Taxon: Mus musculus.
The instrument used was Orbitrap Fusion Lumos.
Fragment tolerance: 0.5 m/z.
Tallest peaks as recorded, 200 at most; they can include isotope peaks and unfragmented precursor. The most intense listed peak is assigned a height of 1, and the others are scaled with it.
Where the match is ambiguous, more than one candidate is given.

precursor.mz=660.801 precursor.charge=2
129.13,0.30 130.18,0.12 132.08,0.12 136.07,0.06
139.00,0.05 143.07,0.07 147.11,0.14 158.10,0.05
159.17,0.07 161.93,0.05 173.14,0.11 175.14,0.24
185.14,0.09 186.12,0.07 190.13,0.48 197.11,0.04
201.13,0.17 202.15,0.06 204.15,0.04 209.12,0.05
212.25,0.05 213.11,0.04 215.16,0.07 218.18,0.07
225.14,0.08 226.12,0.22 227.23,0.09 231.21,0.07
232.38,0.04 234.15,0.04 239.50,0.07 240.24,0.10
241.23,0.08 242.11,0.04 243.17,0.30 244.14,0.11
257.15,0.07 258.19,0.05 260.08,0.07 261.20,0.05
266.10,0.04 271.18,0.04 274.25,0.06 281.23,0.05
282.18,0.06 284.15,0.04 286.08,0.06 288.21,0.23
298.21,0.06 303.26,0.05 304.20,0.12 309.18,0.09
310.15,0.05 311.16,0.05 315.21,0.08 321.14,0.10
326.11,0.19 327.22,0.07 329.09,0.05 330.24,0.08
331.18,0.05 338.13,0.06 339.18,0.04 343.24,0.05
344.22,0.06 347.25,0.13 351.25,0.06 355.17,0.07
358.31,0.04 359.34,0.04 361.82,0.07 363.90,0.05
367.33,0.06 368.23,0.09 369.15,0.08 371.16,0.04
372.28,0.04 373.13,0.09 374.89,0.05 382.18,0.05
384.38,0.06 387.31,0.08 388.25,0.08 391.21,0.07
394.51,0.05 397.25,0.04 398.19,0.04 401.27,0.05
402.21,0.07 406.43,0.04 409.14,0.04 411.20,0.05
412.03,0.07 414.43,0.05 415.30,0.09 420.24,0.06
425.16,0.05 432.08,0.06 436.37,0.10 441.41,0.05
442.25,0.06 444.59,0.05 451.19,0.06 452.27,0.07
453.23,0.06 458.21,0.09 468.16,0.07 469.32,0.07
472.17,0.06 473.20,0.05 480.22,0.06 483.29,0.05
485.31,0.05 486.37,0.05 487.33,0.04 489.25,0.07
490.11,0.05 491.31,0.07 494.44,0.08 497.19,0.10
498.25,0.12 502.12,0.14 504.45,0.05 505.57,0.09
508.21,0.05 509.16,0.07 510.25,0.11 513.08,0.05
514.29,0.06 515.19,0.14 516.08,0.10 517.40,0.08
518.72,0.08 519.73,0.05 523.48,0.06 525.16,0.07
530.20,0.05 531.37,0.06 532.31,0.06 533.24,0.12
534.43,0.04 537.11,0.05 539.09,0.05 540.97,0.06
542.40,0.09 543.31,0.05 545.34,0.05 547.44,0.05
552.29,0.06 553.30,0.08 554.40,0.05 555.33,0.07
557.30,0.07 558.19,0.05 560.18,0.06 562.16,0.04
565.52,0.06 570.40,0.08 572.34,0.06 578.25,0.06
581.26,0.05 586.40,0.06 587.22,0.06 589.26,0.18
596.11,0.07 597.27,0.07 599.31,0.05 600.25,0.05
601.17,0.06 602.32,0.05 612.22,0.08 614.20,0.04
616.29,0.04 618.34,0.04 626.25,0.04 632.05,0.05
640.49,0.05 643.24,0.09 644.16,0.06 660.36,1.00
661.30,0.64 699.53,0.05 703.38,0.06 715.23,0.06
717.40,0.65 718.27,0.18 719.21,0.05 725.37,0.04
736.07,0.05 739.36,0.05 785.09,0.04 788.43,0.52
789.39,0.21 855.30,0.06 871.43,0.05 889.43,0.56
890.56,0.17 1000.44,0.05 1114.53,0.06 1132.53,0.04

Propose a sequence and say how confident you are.
(ac)-M(ox)NQTAGASNNVR
Confidence: near certain
Other possibilities: -

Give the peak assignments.
158.10 y1-NH3, 175.14 y1, 190.13 b1, 257.15 y2-NH3, 274.25 y2, 286.08 b2-H2O, 304.20 b2, 388.25 y3, 432.08 b3, 485.31 y4-NH3, 515.19 b4-H2O, 533.24 b4, 534.43 b4 iso1, 572.34 y5-NH3, 589.26 y5, 643.24 b6-H2O, 717.40 y7, 718.27 y7 iso1, 788.43 y8, 789.39 y8 iso1, 871.43 y9-H2O, 889.43 y9, 890.56 y9 iso1